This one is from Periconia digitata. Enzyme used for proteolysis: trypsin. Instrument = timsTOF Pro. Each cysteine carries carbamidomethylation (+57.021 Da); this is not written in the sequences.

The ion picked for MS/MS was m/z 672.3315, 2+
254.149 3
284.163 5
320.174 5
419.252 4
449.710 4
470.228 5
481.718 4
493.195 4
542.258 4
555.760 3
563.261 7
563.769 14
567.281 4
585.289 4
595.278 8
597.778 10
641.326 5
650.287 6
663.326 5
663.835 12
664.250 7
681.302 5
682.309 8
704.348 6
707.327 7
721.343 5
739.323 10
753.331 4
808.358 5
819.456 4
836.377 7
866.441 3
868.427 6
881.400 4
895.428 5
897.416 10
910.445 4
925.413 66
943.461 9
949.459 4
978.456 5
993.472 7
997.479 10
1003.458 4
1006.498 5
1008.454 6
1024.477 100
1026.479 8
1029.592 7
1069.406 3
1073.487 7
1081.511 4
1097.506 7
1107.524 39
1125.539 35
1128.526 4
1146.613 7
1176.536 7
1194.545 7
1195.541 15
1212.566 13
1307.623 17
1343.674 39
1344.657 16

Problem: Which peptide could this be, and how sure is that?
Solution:
- GTLEGHSGWVTSL [0.99]

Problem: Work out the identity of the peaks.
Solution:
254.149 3 b3-H2O
284.163 5 unknown
320.174 5 y3
419.252 4 y4
449.710 4 unknown
470.228 5 unknown
481.718 4 unknown
493.195 4 unknown
542.258 4 unknown
555.760 3 unknown
563.261 7 b11²⁺
563.769 14 unknown
567.281 4 unknown
585.289 4 unknown
595.278 8 b6
597.778 10 b12-H2O²⁺
641.326 5 unknown
650.287 6 unknown
663.326 5 precursor-H2O²⁺
663.835 12 unknown
664.250 7 unknown
681.302 5 unknown
682.309 8 b7
704.348 6 unknown
707.327 7 unknown
721.343 5 unknown
739.323 10 b8
753.331 4 unknown
808.358 5 unknown
819.456 4 unknown
836.377 7 unknown
866.441 3 unknown
868.427 6 y8-H2O
881.400 4 unknown
895.428 5 unknown
897.416 10 a9
910.445 4 unknown
925.413 66 b9
943.461 9 y9
949.459 4 unknown
978.456 5 unknown
993.472 7 unknown
997.479 10 unknown
1003.458 4 unknown
1006.498 5 unknown
1008.454 6 unknown
1024.477 100 b10
1026.479 8 unknown
1029.592 7 unknown
1069.406 3 unknown
1073.487 7 unknown
1081.511 4 unknown
1097.506 7 unknown
1107.524 39 b11-H2O
1125.539 35 b11
1128.526 4 unknown
1146.613 7 unknown
1176.536 7 unknown
1194.545 7 b12-H2O
1195.541 15 unknown
1212.566 13 b12
1307.623 17 unknown
1343.674 39 unknown
1344.657 16 unknown